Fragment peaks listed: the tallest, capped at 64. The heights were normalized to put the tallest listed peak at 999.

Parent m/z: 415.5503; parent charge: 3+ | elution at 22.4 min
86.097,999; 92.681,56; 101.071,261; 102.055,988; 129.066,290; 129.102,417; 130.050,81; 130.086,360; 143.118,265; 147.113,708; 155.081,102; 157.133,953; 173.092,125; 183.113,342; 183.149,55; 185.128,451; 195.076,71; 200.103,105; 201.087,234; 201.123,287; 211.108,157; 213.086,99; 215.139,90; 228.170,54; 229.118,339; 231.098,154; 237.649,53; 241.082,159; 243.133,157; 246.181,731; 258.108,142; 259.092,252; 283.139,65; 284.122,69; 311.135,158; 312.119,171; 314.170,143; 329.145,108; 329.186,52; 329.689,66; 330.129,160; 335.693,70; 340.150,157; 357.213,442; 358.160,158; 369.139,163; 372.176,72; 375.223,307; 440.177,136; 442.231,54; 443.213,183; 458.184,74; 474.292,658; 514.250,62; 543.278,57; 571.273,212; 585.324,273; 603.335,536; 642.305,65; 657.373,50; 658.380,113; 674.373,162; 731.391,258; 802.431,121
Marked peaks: y1 at 147.113 | y2 at 246.181 | y3 at 375.223 | y4 at 474.292 | y4++ at 237.649 | y5 at 603.335 | y6 at 674.373 | y7 at 731.391 | y8 at 802.431 | b2 at 185.128 | b3 at 314.170 | b4 at 443.213 | b5 at 514.250 | b6 at 571.273 | b7 at 642.305 | y1-H2O at 129.102 | y1-NH3 at 130.086 | y2-H2O at 228.170 | y3-H2O at 357.213 | y5-H2O at 585.324 | a2 at 157.133 | a6 at 543.278 | int(AG-CO) at 101.071 | int(AG) at 129.066 | int(EA-CO) at 173.092 | int(AGA) at 200.103 | int(EA) at 201.087 | int(EV-CO) at 201.123 | int(EV-H2O) at 211.108 | int(LE-CO) at 215.139 | int(EV) at 229.118 | int(EE-CO) at 231.098 | int(EE-H2O) at 241.082 | int(LE) at 243.133 | int(EAG) at 258.108 | int(EE) at 259.092 | int(EEA-H2O) at 312.119 | int(EAGA) at 329.145 | int(EEA) at 330.129 | int(EVE-H2O) at 340.150 | int(EVE) at 358.160 | int(LEE) at 372.176 | immonium L/I at 86.097 | immonium E at 102.055
Plausible peptides: {"ALEEAGAEVEVK": "very strong, 99%"}
Mods: none
Elemental formula: C53H89N13O21
Calculated monoisotopic mass: 1243.6296 Da
Mass error: -0.4 ppm
Backbone bonds with an ion: 10 of 11
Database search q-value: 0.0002
Neutral mass: 1243.629 Da

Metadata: Conditions of this sample: method: data-dependent acquisition. Digestion was done with trypsin. The fragmentation method was HCD.